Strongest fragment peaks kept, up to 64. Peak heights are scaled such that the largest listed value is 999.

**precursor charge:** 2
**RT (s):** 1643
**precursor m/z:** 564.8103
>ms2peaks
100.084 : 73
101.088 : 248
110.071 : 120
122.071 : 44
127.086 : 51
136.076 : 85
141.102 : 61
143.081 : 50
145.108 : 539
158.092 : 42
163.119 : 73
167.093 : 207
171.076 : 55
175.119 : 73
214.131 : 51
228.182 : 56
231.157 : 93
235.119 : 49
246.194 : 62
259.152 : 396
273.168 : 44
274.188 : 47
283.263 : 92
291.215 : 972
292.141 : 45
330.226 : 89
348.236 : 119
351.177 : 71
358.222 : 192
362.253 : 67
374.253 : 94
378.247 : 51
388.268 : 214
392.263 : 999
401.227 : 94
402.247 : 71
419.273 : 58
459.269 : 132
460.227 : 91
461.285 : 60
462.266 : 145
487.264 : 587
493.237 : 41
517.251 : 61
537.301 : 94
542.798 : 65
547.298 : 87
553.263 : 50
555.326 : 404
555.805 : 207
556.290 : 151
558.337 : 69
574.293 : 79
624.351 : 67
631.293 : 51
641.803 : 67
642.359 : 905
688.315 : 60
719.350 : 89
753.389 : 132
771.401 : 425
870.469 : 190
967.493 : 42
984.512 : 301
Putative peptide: (+144.10)-NVESYTK(+144.10), 99%
Modifications: an iTRAQ 4-plex tag on the N-terminus and an iTRAQ 4-plex tag on K7
Molecular formula: C44[13C]6H81N11[15N]2O16
Matched intensity: 65%
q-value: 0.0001
Source protein: Dolichyl-diphosphooligosaccharide--protein glycosyltransferase subunit 1 (RPN1, P04843)
Protein positions: 181-187
Protein's organism: Homo sapiens
Precursor neutral mass: 1127.606 Da
Residues the ladder does not order: none
Explained peaks: [(392.263, "y2"), (291.215, "y1"), (642.359, "y4"), (487.264, "b3"), (145.108, "cleaved tag"), (771.401, "y5"), (555.326, "y3"), (259.152, "b1"), (555.805, "prec-H2O++"), (358.222, "b2"), (870.469, "y6"), (459.269, "a3"), (753.389, "y5-H2O"), (374.253, "y2-H2O"), (231.157, "a1"), (330.226, "a2"), (719.350, "b5-H2O"), (136.076, "Y immonium"), (574.293, "b4"), (624.351, "y4-H2O"), (274.188, "y1-NH3")]

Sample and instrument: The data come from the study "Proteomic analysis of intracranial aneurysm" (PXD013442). The material is from Homo sapiens. Conditions of this sample: material: brain vessel tissue; groups in itraq mix: control and three intracranial aneurysm subgroups (pooled). Protease used: trypsin. MS instrument: LTQ Orbitrap | fragmentation: HCD.